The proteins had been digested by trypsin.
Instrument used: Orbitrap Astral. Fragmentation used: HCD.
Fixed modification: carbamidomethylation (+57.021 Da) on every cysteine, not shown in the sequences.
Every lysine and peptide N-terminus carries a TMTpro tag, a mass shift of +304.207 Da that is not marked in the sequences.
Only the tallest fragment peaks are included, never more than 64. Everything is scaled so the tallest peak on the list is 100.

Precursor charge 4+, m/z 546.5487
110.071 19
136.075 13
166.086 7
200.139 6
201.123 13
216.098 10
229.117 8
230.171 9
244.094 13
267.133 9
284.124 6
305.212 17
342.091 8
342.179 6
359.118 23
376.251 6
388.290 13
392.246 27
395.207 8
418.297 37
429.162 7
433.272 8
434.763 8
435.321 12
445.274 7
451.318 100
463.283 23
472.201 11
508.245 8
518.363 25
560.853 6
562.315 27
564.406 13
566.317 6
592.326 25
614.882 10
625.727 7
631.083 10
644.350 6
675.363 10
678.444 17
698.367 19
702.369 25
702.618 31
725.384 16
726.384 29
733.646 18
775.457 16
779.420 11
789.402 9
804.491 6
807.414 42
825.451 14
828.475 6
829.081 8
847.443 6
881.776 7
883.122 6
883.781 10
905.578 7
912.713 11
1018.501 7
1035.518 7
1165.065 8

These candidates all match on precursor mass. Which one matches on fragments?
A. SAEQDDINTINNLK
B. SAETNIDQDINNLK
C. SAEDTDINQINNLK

SAETNIDQDINNLK, candidate B.

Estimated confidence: firm
Ion assignments: 305.212 is cleaved tag, 342.179 is int. INN, 359.118 is int. DQD, 392.246 is b1, 445.274 is b2-H2O, 451.318 is y1, 463.283 is b2, 472.201 is int. IDQD, 564.406 is y2, 566.317 is y7-NH3 2+, 592.326 is b3, 675.363 is b4-H2O, 678.444 is y3, 775.457 is y4-NH3, 779.420 is a5, 789.402 is b5-H2O, 807.414 is b5, 905.578 is y5, 1018.501 is b7-NH3, 1035.518 is b7